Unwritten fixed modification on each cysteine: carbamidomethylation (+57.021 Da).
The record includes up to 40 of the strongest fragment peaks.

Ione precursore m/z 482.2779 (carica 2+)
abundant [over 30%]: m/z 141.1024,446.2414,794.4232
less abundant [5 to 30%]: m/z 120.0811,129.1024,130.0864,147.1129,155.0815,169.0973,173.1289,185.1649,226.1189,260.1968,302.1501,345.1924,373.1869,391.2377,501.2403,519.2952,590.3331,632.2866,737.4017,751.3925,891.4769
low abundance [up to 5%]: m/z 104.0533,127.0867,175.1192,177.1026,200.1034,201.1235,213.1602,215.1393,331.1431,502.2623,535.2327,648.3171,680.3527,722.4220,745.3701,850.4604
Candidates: {"IVAMQFVR": "90%"}
PTMs: none; Formula: C44H74N12O10S; Calculated monoisotopic mass: 962.5372 Da; Precursor mass error: +4.2 ppm; Cleavages seen: 4 of 7; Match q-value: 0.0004; Protein match: Dihydropyrimidine dehydrogenase [NADP(+)] (Dpyd, Q8CHR6); Location: 403-410; Protein's organism: Mus musculus; Stretches of unproven order: M4-V7
Assigned peaks: imm M at 104.0533; imm F at 120.0811; y1 at 175.1192; a2 at 185.1649; b2 at 213.1602; y5 at 680.3527; y6 at 751.3925; y7 at 850.4604

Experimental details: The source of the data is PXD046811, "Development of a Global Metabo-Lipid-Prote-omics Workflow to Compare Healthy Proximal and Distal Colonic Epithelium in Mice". Species: Mus musculus. Sample conditions: genotype: wild type; health: healthy. Digestion was done with trypsin. Run on Q Exactive HF-X, fragmented with HCD.